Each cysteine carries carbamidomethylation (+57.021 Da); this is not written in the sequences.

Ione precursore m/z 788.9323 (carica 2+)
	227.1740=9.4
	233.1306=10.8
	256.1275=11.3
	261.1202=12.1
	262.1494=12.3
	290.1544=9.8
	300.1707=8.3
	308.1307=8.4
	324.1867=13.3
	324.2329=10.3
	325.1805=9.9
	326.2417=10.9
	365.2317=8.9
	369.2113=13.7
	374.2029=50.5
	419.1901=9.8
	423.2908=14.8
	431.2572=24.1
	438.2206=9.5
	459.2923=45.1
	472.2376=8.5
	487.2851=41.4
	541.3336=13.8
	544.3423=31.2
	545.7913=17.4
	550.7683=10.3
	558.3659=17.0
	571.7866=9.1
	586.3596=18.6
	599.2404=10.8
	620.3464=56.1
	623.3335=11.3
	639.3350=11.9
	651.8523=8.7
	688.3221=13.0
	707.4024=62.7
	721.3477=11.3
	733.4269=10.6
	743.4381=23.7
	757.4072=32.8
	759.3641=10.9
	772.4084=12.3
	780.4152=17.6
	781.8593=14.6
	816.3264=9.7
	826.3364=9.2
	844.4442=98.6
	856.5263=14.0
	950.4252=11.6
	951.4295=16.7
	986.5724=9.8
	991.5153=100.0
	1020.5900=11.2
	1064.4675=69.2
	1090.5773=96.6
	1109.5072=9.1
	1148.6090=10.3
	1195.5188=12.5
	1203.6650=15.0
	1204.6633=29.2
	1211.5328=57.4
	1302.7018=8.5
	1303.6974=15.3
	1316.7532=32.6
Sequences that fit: {"YPLIVFSHGLGAFR": "99%"}
Elemental formula: C77H113N19O17
Calculated mass: 1575.8562 Da
Share of listed intensity explained: 53%
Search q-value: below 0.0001
Neutral mass: 1575.850 Da
Residues whose order the peaks leave open: G9-R14
Interpreted peaks:
- int(LI), 227.1740
- a2, 233.1306
- b2, 261.1202
- int(LIV), 326.2417
- b3, 374.2029
- a4, 459.2923
- b4, 487.2851
- y10^2, 545.7913
- a5, 558.3659
- b5, 586.3596
- y6, 620.3464
- y13^2, 707.4024
- b6, 733.4269
- y7, 757.4072
- precursor-NH3^2, 780.4152
- y8, 844.4442
- y9, 991.5153
- y10, 1090.5773
- y11, 1203.6650
- y12, 1316.7532

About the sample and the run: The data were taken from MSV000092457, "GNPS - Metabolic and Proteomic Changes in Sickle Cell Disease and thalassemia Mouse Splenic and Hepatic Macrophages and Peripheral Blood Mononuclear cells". The sample originates from Mus musculus. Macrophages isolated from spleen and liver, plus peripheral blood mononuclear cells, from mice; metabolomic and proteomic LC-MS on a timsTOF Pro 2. The sample: material: spleen macrophages; health: beta-thalassemia; genotype: Hbbth3/+ (heterozygous beta1/beta2 globin deletion). Protein cleavage by trypsin. The spectra were recorded on timsTOF Pro 2.